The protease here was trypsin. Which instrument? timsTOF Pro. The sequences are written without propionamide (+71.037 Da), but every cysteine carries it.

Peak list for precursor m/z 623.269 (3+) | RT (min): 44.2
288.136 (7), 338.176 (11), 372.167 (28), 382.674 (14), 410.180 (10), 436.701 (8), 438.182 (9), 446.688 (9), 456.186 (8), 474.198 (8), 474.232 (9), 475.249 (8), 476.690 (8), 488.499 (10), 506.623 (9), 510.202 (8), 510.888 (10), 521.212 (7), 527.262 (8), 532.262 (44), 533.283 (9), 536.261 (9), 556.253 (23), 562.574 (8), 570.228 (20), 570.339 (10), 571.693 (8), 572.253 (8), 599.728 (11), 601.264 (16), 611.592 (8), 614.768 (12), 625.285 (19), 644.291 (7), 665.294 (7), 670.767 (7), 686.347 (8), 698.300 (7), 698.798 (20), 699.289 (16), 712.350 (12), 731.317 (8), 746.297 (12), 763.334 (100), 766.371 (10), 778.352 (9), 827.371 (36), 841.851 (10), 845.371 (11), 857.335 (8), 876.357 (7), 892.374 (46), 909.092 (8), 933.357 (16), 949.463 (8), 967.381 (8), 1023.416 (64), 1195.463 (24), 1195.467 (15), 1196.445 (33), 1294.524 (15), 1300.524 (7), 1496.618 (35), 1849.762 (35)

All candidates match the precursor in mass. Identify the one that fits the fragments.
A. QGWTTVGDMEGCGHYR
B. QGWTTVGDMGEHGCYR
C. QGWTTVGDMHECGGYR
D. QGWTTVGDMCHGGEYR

Final answer: A, QGWTTVGDMEGCGHYR.

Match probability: 99%
Fragment matches: {"338.176": "y2", "475.249": "y3", "532.262": "y4", "763.334": "y6", "892.374": "y7", "446.688": "y7²⁺", "1023.416": "y8", "1195.463": "y10", "1294.524": "y11", "698.300": "y12²⁺", "1496.618": "y13", "841.851": "y14²⁺", "372.167": "b3", "845.371": "b8", "746.297": "y6-NH3", "438.182": "y7-NH3²⁺", "456.186": "b4-NH3", "556.253": "b5-H2O", "712.350": "b7-H2O", "827.371": "b8-H2O", "288.136": "internal WT"}